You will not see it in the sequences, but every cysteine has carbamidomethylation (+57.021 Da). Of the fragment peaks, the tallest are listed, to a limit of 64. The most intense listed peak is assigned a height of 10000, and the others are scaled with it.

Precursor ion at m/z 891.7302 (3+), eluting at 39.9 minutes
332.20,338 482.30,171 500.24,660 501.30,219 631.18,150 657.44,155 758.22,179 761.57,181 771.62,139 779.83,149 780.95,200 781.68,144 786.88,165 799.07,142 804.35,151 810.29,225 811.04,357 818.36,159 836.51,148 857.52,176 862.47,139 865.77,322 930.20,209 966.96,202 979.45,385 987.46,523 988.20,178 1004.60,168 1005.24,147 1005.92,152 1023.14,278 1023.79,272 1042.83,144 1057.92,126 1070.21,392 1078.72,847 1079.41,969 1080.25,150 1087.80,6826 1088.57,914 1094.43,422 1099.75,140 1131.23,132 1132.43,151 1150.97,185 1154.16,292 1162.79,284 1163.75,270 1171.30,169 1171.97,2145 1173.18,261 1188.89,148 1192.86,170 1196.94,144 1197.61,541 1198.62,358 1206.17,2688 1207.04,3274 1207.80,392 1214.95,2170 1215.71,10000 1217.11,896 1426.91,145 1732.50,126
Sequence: NKSGASTNDEKKPAEGDEDAEPASPE, probability 0.90
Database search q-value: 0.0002
Source protein: Ran-specific GTPase-activating protein 1 (sbp1, Q09717)
Species: Schizosaccharomyces pombe
Measured neutral mass: 2672.169 Da
Residues the ladder does not order: N1-D17, D19-A20, P22-A23, P25-E26
Annotation:
mz,ion
332.20,y3
500.24,y5
501.30,y5 isotope
865.77,b17++
930.20,b18++
1023.14,b20++
1078.72,b21-H2O++
1079.41,b21-NH3++
1087.80,b21++
1171.97,b23++
1206.17,b24-H2O++
1214.95,b24++

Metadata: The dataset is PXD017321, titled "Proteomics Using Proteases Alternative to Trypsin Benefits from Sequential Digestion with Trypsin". The sample was prepared from Schizosaccharomyces pombe OY26. Sample details: strain: oy26; material: whole cell lysate; extract: in-gel digest with GluC. enzyme=Glu-C. Acquisition: CID on LTQ Orbitrap Elite. Fragment m/z values are accurate only to about 0.5.